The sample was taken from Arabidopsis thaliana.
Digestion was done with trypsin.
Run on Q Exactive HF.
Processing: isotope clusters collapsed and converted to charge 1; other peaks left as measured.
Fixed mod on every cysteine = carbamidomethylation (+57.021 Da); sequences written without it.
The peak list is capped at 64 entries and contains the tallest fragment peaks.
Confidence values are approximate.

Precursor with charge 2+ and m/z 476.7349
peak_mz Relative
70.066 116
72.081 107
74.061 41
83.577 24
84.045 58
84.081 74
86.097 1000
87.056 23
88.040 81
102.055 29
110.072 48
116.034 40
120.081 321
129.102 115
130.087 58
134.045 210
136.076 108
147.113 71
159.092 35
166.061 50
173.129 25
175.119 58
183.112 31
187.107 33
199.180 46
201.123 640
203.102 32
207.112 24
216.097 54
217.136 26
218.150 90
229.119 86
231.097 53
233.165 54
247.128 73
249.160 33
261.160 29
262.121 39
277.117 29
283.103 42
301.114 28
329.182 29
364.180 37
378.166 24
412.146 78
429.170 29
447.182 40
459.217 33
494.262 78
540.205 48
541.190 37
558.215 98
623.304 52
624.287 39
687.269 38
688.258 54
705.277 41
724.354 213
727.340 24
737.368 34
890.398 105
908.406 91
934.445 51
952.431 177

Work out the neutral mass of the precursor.
951.455 Da [(m/z − 1.00728) × 2].

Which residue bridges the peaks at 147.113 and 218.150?
The gap is 71.037, which matches alanine (A), residue mass 71.037.

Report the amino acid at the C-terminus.
Residue: lysine (K).

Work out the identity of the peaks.
147.113: y1 +K, 218.150: y2 +A, 494.262: y4 +FE, 623.304: y5 +E, 724.354: y6 +T, 229.119: b2 +DL, 129.102: y1-H2O, 130.087: y1-NH3, 329.182: y3-H2O, 88.040: a1, 201.123: a2, 203.102: int(TE-CO), 231.097: int(TE), 277.117: int(EF), 378.166: int(TEF), 74.061: imm T, 84.045: imm E-H2O, 84.081: imm K-NH3, 86.097: imm L/I, 102.055: imm E, 120.081: imm F

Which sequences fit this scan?
* DLTEFEAK 98%

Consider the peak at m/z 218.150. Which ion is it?
The m/z 218.150 peak is y2, meaning the last 2 residues (AK), charge 1+.